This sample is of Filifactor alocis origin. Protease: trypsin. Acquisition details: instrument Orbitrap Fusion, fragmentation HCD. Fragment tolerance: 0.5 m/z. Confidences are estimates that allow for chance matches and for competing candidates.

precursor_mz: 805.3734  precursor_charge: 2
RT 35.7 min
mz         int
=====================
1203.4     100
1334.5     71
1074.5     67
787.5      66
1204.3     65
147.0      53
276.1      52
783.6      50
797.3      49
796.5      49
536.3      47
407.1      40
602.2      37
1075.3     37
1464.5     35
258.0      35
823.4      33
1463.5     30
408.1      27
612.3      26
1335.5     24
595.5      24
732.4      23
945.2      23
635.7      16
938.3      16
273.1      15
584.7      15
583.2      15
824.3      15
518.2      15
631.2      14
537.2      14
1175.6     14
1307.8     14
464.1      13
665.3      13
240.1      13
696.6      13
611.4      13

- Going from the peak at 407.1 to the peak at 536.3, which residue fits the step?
  That is a gap of 129.2, so it matches glutamate (E) (residue mass 129.0).

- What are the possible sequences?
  {"TTAERLDSAEEMEK": 0.99}

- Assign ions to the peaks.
  147.0 (y1) | 276.1 (y2) | 407.1 (y3) | 536.3 (y4) | 665.3 (y5) | 823.4 (y7) | 938.3 (y8) | 787.5 (b7) | 945.2 (b9) | 1074.5 (b10) | 1203.4 (b11) | 602.2 (b11++) | 1334.5 (b12) | 1463.5 (b13) | 732.4 (b13++) | 518.2 (y4-H2O) | 1175.6 (a11) | 796.5 (p-H2O++) | 797.3 (p-NH3++) | 537.2 (y4 isotope) | 824.3 (y7 isotope) | 1075.3 (b10 isotope) | 1204.3 (b11 isotope) | 1335.5 (b12 isotope)